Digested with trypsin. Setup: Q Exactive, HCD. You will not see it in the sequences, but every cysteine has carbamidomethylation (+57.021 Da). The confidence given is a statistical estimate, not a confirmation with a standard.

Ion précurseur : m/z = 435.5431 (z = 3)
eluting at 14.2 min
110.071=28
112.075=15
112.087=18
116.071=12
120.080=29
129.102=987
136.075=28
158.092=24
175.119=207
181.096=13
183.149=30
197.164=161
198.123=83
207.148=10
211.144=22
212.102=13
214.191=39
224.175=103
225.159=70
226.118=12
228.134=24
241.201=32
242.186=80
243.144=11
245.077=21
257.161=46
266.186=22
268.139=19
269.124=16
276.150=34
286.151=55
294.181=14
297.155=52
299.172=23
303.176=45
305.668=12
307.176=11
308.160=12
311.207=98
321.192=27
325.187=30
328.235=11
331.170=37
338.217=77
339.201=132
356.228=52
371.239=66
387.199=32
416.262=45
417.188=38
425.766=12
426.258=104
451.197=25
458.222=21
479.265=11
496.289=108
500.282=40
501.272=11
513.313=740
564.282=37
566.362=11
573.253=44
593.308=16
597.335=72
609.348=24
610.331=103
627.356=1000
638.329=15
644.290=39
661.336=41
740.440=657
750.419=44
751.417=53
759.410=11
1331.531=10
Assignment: KVDDDAPLM(+15.99)ER
Conf.: strong
Mods: oxidation on M9
Chemical formula: C53H89N15O21S
Theoretical neutral mass: 1303.6078 Da
Precursor error: -0.3 ppm
Matched intensity: 12%
Backbone bonds with an ion: 6 of 10
Interpreted peaks: imm R-NH3 at 112.087; y1-NH3 at 158.092; y1 at 175.119; b2-NH3 at 211.144; y2-H2O at 286.151; y5-CH4SO^2+ at 299.172; b3-H2O at 325.187; y5^2+ at 331.170; y3-CH4SO at 387.199; y3 at 451.197; b4 at 458.222; y4-CH4SO at 500.282; y4 at 564.282; b5 at 573.253; y5-CH4SO at 597.335; b6 at 644.290; y5 at 661.336